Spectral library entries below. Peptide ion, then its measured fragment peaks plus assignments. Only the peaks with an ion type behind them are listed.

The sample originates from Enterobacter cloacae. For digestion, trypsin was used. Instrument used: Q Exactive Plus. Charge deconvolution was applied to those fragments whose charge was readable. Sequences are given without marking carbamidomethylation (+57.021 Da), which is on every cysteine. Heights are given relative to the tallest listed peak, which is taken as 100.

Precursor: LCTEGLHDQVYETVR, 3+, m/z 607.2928
<peaks>
133.043/6 "imm C(cam)"
136.076/18 "imm Y"
175.119/24 "y1"
246.128/10 "a2"
253.094/5 "internal HD"
274.122/19 "b2"
288.120/10 "internal TEG"
375.236/11 "y3"
504.281/13 "y4"
667.343/39 "y5"
766.409/21 "y6"
877.443/5 "y7-NH3"
894.471/27 "y7"
1009.497/54 "y8"
1146.556/91 "y9"
1259.647/5 "y10"
1316.661/35 "y11"
1427.696/18 "y12-H2O"
1445.706/21 "y12"
1528.743/21 "y13-H2O"
1546.752/100 "y13"
1689.762/22 "y14-NH3"
1706.783/57 "y14"
</peaks>
Confidence in the match: high